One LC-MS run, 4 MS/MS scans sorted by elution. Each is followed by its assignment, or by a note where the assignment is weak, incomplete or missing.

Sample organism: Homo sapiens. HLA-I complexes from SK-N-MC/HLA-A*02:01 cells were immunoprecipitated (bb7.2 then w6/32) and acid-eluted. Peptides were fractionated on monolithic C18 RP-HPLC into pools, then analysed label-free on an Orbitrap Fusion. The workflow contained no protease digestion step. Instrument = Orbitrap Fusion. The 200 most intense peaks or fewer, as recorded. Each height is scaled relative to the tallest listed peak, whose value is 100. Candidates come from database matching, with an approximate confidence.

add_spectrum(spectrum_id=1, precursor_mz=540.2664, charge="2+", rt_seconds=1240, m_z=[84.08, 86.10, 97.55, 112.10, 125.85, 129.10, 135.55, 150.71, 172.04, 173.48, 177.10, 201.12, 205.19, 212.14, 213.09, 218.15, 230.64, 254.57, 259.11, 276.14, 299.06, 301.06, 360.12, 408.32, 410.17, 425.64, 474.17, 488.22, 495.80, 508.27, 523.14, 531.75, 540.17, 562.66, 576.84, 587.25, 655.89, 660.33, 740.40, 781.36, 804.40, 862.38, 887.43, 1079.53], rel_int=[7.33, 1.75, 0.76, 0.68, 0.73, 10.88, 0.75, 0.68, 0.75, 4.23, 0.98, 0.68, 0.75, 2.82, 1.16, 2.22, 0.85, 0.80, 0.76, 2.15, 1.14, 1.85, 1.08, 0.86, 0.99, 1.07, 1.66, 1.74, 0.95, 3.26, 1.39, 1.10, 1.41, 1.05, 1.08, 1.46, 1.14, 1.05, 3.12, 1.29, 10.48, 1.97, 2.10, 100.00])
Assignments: no assignments
Proposed peptide: no reliable match

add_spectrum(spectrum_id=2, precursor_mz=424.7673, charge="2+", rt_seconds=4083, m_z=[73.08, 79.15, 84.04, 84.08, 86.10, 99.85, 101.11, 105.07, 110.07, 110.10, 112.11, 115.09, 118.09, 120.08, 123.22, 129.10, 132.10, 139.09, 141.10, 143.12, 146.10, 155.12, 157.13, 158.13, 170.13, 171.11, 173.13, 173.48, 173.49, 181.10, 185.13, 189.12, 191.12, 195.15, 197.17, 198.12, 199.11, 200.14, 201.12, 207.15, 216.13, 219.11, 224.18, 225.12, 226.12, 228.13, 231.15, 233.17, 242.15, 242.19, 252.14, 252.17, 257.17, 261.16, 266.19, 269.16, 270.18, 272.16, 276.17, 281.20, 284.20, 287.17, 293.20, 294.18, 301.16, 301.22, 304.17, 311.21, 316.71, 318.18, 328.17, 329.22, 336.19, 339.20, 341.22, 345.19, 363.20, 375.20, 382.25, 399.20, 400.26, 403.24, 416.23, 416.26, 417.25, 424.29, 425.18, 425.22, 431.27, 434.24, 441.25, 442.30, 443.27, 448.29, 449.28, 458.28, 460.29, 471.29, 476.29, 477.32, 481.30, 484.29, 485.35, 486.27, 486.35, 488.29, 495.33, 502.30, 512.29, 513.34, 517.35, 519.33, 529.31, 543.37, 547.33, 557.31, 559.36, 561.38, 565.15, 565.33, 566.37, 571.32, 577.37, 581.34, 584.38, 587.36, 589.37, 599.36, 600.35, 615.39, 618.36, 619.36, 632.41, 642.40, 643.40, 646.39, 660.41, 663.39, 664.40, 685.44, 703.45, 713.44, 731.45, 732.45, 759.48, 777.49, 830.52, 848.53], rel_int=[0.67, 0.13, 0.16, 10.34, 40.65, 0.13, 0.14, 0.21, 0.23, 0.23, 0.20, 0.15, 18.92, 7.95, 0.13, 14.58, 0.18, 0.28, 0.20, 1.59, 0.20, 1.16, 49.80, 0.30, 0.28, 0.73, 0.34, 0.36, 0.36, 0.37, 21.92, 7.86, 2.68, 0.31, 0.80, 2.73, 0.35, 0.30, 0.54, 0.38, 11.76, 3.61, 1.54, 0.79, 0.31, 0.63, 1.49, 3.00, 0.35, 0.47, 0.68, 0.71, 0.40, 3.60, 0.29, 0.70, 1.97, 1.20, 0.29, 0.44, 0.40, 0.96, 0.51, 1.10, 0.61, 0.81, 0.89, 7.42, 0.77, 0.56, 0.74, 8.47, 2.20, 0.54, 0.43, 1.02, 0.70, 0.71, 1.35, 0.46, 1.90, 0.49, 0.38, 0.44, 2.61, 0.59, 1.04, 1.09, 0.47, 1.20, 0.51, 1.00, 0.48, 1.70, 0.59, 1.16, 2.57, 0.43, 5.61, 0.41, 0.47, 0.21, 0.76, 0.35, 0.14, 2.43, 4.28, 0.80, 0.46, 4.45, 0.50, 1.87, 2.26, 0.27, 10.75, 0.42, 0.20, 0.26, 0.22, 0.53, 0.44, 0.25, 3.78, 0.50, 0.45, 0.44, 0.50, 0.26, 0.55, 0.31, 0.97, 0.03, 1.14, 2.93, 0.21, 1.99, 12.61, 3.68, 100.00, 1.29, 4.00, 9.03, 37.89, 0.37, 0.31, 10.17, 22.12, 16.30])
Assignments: y1 +V (118.09) | y2 +A (189.12) | y3 +F (336.19) | y4 +I (449.28) | y5 +K (577.37) | y6 +S (664.40) | y7 +L (777.49) | b2 +AL (185.13) | b3 +S (272.16) | b4 +K (400.26) | b5 +I (513.34) | b6 +F (660.41) | b7 +A (731.45) | y2-H2O (171.11) | y3-H2O (318.18) | y4-H2O (431.27) | y6-H2O (646.39) | y7-H2O (759.48) | b4-H2O (382.25) | b5-H2O (495.33) | b6-H2O (642.40) | b7-H2O (713.44) | a2 (157.13) | a5 (485.35) | a6 (632.41) | a7 (703.45) | parent (848.53) | int. LS-CO (173.13) | int. FA-CO (191.12) | int. SK-H2O (198.12) | int. LS (201.12) | int. SK (216.13) | int. FA (219.11) | int. IF-CO (233.17) | int. KI (242.19) | int. IF (261.16) | int. LSK-H2O (311.21) | int. LSK (329.22) | int. LSKI (442.30) | int. KIFA (460.29) | int. SKIF (476.29) | imm(K-NH3) (84.08) | imm(L/I) (86.10) | imm(K) (101.11) | imm(F) (120.08) | a5 iso1 (486.35) | b6-H2O iso1 (643.40) | b7 iso1 (732.45)
Proposed peptide: ALSKIFAV
Est. probability: 0.95

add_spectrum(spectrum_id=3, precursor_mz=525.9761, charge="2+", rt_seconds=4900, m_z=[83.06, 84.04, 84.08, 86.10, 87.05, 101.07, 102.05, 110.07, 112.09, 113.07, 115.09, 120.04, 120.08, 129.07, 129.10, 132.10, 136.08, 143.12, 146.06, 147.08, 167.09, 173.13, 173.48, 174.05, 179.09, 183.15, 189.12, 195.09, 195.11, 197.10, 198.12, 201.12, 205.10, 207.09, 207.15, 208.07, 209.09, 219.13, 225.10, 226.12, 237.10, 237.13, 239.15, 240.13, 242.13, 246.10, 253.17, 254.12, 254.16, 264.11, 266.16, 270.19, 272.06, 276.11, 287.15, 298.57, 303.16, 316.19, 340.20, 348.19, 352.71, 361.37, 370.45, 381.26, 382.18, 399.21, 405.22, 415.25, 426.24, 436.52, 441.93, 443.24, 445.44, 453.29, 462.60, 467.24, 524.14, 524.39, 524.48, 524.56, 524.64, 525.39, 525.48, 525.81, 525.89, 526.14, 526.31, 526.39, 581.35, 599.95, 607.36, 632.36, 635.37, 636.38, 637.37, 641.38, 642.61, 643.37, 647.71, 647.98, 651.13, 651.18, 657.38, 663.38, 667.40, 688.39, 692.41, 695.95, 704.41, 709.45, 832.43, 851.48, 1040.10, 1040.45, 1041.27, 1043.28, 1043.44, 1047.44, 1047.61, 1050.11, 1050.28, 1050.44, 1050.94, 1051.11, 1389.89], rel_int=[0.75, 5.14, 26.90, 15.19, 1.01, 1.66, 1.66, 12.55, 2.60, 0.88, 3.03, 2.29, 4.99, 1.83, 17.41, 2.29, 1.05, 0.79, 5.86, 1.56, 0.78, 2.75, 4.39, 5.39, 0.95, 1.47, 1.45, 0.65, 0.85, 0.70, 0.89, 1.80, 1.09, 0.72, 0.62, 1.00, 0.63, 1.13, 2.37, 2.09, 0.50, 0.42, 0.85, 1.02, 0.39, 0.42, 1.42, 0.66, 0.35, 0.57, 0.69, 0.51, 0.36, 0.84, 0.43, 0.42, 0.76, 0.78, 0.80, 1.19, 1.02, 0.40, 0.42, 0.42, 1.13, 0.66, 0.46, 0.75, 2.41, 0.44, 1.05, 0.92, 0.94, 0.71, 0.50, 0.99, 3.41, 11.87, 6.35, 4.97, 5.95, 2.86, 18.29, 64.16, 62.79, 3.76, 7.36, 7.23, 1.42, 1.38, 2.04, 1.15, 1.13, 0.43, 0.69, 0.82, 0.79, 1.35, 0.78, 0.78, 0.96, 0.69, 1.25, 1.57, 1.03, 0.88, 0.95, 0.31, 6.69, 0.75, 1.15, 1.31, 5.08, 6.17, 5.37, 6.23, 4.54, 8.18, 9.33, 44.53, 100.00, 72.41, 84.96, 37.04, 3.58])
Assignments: no assignments
Proposed peptide: no confident match

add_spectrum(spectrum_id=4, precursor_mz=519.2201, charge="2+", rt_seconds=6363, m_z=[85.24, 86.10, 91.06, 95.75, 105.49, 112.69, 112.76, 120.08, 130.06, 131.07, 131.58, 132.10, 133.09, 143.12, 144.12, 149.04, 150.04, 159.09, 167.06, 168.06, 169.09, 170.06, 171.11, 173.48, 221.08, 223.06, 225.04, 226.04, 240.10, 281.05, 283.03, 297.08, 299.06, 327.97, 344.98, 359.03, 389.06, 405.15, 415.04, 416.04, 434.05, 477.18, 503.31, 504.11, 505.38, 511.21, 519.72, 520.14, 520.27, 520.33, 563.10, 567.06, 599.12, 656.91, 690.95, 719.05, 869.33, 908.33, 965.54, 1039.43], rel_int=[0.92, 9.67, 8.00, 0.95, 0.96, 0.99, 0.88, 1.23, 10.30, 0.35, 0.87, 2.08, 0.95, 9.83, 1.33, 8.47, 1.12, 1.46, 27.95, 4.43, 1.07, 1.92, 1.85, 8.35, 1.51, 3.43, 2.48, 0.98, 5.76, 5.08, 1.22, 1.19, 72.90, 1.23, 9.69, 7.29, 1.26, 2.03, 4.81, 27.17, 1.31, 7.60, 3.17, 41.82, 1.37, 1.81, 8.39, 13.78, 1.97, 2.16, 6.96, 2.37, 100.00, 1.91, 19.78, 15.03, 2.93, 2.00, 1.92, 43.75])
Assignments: no assignments
Proposed peptide: unidentified